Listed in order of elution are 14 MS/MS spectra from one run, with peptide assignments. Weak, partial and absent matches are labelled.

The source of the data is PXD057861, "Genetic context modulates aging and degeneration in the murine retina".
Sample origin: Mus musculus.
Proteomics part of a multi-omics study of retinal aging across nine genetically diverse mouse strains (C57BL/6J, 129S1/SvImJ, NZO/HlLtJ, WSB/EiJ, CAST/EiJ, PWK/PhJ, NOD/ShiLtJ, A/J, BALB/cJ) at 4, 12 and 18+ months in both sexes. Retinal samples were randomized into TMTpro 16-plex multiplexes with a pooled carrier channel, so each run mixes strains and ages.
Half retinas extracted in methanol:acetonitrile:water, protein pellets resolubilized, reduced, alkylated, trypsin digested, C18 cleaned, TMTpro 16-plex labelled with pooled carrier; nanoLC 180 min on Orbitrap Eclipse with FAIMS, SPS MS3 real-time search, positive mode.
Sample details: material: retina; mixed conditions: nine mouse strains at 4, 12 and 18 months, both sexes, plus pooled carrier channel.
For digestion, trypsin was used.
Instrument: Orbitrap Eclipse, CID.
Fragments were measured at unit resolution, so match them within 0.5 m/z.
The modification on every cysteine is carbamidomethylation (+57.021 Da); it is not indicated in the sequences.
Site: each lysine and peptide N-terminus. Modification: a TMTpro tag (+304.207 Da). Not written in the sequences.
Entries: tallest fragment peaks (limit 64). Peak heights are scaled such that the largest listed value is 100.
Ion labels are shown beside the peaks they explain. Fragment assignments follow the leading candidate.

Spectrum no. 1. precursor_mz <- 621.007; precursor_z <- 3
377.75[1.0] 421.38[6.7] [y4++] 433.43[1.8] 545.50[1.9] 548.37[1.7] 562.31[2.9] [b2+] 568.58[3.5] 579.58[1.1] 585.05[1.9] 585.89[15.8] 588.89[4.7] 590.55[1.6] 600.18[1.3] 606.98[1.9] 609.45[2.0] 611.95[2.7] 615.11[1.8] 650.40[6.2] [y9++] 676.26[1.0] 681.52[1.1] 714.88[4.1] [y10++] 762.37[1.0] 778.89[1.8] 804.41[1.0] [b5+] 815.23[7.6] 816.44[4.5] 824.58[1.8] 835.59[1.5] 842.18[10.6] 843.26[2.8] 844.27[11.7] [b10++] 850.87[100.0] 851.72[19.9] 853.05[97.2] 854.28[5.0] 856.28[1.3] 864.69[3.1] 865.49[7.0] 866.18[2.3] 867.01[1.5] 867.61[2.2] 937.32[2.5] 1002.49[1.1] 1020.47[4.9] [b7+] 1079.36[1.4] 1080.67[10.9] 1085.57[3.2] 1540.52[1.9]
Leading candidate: QEGGQSESFKR (probable, 90%)
Modified residues: only the fixed ones
Theoretical neutral mass: 1859.9987 Da
Cleavages seen: 5 of 10
Protein: Probable ATP-dependent RNA helicase DDX46 (Ddx46, Q569Z5)
Neutral mass: 1859.999 Da
Order not shown by the fragments: G3-Q5, S6-E7, S8-K10

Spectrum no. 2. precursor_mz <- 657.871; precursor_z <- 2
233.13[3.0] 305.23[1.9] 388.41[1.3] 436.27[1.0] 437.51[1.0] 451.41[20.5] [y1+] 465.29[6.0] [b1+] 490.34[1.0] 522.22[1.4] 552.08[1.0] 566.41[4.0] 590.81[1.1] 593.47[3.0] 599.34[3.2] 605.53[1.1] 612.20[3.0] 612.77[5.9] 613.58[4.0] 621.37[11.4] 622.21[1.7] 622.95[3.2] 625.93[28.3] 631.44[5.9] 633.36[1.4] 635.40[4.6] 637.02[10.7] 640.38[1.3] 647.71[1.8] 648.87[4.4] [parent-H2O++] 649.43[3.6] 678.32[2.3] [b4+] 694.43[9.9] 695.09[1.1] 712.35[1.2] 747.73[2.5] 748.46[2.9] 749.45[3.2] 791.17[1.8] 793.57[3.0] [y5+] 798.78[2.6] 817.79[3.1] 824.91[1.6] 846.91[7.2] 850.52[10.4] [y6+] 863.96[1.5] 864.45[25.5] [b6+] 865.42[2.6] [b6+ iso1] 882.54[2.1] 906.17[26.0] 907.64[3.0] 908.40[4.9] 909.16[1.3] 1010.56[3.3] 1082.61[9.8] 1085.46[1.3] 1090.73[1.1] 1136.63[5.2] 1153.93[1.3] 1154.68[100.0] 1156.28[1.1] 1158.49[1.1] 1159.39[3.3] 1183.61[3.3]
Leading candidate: CGGVDAK (favoured, 70%); else CGGVADK (outside chance, 10%)
These differ by one swap of neighbours.
Neutral mass: 1313.727 Da

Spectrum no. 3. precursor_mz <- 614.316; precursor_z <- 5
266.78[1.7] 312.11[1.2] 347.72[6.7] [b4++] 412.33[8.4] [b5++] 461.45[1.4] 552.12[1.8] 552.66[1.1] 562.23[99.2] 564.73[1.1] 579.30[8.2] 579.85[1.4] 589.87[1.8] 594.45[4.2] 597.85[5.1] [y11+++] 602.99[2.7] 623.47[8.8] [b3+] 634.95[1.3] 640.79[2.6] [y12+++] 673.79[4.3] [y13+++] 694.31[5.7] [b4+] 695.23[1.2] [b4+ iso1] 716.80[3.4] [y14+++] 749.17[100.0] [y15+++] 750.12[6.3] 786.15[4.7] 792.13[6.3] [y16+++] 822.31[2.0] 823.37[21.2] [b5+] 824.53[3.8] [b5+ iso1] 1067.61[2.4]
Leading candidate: SCAAEPEVEPEAHEGDGDKK (probable, 90%)
Modified residues: only the fixed ones
Theoretical neutral mass: 3066.5386 Da
Cleavages seen: 7 of 19
Protein: Hepatoma-derived growth factor (Hdgf, P51859)
Neutral mass: 3066.544 Da
Order not shown by the fragments: S1-A3, P10-K20

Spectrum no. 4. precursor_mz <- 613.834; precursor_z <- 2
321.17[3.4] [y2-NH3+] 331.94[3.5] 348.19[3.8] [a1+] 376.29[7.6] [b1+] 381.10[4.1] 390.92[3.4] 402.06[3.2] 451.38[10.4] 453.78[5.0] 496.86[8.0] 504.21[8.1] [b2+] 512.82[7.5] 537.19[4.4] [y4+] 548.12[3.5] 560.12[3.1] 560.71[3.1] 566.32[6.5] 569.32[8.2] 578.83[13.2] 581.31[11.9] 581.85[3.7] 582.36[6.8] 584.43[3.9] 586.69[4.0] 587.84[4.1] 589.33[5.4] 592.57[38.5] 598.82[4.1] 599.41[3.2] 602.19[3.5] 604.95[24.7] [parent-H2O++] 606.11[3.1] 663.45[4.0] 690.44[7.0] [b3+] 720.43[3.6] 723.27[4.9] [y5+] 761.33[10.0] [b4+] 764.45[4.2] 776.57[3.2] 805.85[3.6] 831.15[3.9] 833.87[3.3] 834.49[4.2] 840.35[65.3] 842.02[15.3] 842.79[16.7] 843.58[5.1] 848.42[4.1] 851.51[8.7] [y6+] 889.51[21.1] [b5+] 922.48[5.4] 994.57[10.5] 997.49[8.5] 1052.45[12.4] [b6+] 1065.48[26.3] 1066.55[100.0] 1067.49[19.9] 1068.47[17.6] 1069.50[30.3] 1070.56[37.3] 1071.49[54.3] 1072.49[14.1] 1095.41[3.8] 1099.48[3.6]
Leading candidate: AQWAQYR (probable, 90%)
Modified residues: only the fixed ones
Theoretical neutral mass: 1225.6528 Da
Cleavages seen: 6 of 6
Protein: Rab GTPase-binding effector protein 1 (Rabep1, O35551)
Neutral mass: 1225.653 Da
Order not shown by the fragments: none

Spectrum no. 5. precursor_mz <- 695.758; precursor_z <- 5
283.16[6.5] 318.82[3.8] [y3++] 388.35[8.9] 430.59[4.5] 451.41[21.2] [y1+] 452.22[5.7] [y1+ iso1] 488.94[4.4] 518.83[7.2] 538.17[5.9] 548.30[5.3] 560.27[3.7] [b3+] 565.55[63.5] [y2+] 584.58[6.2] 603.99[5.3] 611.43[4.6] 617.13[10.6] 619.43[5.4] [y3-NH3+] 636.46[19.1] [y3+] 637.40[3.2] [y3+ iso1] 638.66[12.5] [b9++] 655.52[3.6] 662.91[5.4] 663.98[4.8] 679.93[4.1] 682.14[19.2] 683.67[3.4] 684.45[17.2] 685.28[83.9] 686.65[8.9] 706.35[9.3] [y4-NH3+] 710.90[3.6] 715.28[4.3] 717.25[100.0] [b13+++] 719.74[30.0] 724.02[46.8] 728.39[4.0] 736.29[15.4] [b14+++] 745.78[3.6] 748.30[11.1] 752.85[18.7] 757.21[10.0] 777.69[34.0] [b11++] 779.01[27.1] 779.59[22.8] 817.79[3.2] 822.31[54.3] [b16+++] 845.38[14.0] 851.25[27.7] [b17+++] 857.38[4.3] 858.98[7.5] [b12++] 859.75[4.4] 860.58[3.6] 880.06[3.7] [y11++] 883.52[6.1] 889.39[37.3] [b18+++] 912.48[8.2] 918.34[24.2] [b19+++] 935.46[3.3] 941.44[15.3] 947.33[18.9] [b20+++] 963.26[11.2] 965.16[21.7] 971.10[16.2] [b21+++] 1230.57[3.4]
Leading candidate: AIAHYEQSADYYKGEESNSSANK (secure, 99%)
Modified residues: only the fixed ones
Theoretical neutral mass: 3473.7521 Da
Cleavages seen: 13 of 22
Neutral mass: 3473.754 Da
Order not shown by the fragments: A1-A3, H4-A9, D10-Y11

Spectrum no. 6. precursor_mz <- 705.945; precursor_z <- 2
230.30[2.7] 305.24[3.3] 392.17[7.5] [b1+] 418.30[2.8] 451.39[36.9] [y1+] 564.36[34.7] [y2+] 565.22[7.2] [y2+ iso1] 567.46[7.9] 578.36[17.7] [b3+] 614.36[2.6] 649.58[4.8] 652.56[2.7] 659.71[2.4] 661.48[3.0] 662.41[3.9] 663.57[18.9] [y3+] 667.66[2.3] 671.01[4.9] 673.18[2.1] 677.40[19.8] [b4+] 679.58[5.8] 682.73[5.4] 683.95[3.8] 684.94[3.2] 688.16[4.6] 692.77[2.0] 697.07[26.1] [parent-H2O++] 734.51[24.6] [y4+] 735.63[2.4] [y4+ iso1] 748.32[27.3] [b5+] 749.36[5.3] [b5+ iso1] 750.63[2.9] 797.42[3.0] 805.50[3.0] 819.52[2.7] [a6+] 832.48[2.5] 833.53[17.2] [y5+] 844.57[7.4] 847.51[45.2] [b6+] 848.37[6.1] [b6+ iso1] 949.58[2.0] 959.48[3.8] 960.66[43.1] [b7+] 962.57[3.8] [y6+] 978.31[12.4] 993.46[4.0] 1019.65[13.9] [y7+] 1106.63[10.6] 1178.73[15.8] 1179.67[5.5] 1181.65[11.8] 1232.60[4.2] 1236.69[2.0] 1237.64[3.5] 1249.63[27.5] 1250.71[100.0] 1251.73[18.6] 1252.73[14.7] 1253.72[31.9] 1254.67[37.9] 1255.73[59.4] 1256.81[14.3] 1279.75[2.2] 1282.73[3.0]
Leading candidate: SGEVAVLK (secure, 99%)
Modified residues: only the fixed ones
Theoretical neutral mass: 1409.8739 Da
Cleavages seen: 7 of 7
Protein: ADP-ribose glycohydrolase OARD1 (Oard1, Q8R5F3)
Neutral mass: 1409.875 Da
Order not shown by the fragments: none

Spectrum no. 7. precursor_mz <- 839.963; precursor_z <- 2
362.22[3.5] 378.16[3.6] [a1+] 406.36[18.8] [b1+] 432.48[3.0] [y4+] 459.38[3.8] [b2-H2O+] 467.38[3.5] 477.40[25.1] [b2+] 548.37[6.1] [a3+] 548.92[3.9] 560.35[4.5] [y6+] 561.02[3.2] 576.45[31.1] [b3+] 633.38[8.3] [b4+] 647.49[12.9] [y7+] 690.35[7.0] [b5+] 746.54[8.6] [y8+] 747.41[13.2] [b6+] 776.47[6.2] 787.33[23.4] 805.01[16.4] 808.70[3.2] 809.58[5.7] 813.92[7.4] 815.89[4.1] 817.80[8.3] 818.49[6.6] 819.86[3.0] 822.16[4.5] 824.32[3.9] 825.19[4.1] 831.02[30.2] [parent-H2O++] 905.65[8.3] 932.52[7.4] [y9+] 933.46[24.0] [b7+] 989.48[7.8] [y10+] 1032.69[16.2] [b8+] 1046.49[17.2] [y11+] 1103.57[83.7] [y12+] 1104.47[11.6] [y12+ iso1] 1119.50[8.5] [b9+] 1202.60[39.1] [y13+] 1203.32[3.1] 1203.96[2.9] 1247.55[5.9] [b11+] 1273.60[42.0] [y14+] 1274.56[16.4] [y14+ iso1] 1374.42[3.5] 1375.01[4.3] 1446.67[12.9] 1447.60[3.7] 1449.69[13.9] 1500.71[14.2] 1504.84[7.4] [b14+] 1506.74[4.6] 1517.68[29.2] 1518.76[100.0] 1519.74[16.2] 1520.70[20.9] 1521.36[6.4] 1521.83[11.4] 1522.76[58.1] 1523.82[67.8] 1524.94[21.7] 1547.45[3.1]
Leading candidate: TAVGGGWVSGASVAR (secure, 99%)
Modified residues: only the fixed ones
Theoretical neutral mass: 1677.9123 Da
Cleavages seen: 11 of 14
Protein: Retinal guanylyl cyclase 1 (Gucy2e, P52785)
Neutral mass: 1677.911 Da
Order not shown by the fragments: G10-A11, S12-A14

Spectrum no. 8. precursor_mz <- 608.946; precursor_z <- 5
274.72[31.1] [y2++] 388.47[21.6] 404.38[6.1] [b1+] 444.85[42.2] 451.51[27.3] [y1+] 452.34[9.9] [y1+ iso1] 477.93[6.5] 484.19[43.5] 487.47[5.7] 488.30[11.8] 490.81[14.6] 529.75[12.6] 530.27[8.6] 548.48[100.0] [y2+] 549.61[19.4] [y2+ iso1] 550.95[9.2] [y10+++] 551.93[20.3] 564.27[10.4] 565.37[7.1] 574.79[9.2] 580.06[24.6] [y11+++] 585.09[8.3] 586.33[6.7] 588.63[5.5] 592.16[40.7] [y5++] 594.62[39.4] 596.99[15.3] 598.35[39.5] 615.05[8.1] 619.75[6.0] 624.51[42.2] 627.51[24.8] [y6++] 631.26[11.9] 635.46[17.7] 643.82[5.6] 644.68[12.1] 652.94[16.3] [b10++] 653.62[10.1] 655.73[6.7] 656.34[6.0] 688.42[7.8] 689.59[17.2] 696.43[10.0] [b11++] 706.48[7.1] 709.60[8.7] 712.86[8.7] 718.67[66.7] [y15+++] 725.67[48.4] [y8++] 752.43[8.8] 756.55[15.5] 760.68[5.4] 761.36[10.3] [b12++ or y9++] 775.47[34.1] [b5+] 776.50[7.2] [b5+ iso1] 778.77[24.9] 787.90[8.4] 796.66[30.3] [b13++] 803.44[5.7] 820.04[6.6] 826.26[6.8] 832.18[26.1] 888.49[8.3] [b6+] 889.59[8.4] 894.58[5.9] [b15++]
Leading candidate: VADGQISTEVSEAPVASDKPK (secure, 99%)
Modified residues: only the fixed ones
Theoretical neutral mass: 3039.6910 Da
Cleavages seen: 10 of 20
Neutral mass: 3039.694 Da
Order not shown by the fragments: A2-Q5, S7-V10, E12-A13, P14-V15, S17-K19

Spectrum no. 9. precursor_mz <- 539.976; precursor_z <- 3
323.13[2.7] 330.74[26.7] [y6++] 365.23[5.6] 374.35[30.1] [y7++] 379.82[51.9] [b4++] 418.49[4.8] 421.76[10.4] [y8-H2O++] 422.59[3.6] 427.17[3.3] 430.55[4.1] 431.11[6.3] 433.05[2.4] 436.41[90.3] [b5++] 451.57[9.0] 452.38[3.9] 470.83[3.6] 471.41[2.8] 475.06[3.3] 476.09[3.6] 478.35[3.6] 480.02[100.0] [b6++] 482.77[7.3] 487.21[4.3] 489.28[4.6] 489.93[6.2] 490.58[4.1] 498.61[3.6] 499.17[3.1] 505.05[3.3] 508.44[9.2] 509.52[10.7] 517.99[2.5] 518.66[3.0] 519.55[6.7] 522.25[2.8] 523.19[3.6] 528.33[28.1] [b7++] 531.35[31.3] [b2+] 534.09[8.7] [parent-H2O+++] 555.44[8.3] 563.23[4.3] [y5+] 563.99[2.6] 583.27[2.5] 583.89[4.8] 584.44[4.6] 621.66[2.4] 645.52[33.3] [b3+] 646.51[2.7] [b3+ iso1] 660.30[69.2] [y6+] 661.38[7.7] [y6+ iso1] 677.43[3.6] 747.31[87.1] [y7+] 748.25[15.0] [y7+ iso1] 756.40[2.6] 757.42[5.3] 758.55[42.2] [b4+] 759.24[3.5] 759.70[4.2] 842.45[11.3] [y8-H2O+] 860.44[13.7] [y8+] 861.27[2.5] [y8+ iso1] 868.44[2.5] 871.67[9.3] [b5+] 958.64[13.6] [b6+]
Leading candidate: ILNLLSPSDGER (secure, 99%)
Modified residues: only the fixed ones
Theoretical neutral mass: 1616.9058 Da
Cleavages seen: 6 of 11
Protein: General transcription factor IIIC, polypeptide 3 (Gtf3c3, Q3TMP1)
Neutral mass: 1616.906 Da
Order not shown by the fragments: I1-L2, S8-R12

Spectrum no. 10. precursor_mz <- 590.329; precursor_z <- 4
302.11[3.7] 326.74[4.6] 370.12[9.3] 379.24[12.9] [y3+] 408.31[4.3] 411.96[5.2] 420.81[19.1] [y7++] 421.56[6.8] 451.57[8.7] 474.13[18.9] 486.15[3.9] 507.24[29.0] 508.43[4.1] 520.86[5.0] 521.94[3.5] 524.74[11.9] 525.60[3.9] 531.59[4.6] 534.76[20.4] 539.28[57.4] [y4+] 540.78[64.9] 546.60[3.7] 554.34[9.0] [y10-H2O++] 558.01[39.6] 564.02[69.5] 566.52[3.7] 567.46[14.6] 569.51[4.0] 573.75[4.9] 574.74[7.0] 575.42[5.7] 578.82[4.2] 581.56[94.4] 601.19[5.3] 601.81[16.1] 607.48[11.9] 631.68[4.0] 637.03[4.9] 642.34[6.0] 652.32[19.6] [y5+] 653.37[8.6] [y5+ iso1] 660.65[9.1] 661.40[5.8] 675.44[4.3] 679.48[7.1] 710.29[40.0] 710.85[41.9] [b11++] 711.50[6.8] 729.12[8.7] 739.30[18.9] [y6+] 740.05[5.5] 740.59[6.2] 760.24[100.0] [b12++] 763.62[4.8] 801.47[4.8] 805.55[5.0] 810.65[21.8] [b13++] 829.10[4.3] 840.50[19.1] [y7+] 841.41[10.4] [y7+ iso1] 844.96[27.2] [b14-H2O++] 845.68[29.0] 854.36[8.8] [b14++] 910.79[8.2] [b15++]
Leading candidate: ALLNVIHAPDAVTSLCFGR (probable, 90%)
Modified residues: only the fixed ones
Theoretical neutral mass: 2357.2850 Da
Cleavages seen: 6 of 18
Protein: BBSome complex member BBS1 (Bbs1, Q3V3N7)
Neutral mass: 2357.287 Da
Order not shown by the fragments: A1-A11, F17-R19

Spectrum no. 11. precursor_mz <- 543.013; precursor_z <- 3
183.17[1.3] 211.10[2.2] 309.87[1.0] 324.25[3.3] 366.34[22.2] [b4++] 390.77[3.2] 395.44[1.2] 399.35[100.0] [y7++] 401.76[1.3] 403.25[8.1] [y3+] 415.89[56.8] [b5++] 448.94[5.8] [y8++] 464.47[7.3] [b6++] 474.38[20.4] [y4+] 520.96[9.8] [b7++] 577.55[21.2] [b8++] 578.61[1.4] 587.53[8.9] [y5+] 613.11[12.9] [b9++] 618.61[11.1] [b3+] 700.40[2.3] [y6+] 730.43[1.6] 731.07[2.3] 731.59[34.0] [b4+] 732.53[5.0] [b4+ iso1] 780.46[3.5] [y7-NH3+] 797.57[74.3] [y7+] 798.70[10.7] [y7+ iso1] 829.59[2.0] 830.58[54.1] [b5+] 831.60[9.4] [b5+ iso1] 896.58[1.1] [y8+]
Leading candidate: TLVLVPLLANNR (secure, 99%)
Modified residues: only the fixed ones
Theoretical neutral mass: 1626.0153 Da
Cleavages seen: 7 of 11
Protein: S-arrestin (Sag, P20443)
Neutral mass: 1626.017 Da
Order not shown by the fragments: T1-V3, N10-R12

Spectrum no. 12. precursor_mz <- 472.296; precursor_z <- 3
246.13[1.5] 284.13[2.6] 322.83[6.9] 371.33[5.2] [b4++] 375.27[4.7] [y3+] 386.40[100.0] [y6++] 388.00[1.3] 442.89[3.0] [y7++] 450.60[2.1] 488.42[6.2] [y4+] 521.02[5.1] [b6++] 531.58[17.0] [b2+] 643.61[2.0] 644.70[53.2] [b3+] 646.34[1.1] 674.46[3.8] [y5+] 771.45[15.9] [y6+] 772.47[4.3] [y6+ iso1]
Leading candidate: LLLPWLEAR (secure, 99%)
Modified residues: only the fixed ones
Theoretical neutral mass: 1413.8669 Da
Cleavages seen: 5 of 8
Neutral mass: 1413.866 Da
Order not shown by the fragments: L1-L2, E7-R9

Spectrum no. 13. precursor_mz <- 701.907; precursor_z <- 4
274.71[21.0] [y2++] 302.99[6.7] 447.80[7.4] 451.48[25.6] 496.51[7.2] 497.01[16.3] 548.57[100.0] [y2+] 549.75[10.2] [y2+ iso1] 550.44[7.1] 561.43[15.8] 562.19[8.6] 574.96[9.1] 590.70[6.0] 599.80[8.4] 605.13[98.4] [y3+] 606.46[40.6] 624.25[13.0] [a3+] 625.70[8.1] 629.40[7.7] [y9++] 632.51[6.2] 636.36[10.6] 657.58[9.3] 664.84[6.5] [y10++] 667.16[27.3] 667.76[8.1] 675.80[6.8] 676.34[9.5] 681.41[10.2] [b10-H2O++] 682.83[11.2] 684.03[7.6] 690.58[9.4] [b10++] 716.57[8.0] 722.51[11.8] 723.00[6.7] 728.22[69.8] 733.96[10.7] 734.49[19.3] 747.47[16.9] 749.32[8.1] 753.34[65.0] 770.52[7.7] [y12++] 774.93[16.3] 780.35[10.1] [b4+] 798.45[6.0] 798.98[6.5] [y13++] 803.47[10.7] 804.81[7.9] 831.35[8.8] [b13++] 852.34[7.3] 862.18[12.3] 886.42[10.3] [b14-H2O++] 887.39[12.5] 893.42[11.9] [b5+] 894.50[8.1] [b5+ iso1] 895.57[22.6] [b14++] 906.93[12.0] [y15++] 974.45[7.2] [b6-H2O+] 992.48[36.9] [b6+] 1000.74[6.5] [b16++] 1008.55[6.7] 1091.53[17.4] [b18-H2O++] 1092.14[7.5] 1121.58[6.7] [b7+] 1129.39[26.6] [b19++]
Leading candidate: LFSQLVESGNPALEPLTVGPK (secure, 99%)
Modified residues: only the fixed ones
Theoretical neutral mass: 2803.5981 Da
Cleavages seen: 14 of 20
Protein: Gametogenetin-binding protein 2 (Ggnbp2, Q5SV77)
Neutral mass: 2803.599 Da
Order not shown by the fragments: L1-Q4, P15-L16, T17-V18, P20-K21

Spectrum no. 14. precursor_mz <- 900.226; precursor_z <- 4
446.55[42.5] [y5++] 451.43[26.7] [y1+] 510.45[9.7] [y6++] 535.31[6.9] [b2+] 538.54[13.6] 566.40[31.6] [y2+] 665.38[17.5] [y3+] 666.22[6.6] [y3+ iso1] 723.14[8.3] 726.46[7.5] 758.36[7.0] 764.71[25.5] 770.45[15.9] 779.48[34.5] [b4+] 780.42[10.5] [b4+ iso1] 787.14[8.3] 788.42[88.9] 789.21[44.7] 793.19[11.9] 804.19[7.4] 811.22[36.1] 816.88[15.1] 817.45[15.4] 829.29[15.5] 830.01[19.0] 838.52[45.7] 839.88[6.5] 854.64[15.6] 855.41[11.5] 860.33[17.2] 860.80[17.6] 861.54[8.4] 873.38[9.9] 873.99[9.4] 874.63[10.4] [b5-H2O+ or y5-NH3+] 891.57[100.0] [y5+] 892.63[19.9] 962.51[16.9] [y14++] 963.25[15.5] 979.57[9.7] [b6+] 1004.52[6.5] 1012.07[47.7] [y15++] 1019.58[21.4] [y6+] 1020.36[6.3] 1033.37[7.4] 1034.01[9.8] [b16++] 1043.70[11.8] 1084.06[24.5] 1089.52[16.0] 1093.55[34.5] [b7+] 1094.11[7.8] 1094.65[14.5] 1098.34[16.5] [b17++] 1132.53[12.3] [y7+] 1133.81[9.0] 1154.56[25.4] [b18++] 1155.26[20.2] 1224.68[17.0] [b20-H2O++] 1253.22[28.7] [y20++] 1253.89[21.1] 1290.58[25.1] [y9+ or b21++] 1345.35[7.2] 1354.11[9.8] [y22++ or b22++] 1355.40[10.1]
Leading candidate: ETPFLSNPGTNLVFEDEISALQPEVDK (secure, 99%)
Modified residues: only the fixed ones
Theoretical neutral mass: 3596.8747 Da
Cleavages seen: 15 of 26
Neutral mass: 3596.875 Da
Order not shown by the fragments: E1-T2, P3-F4, L5-S6, P8-L12, F14-D16, S19-A20, P23-E24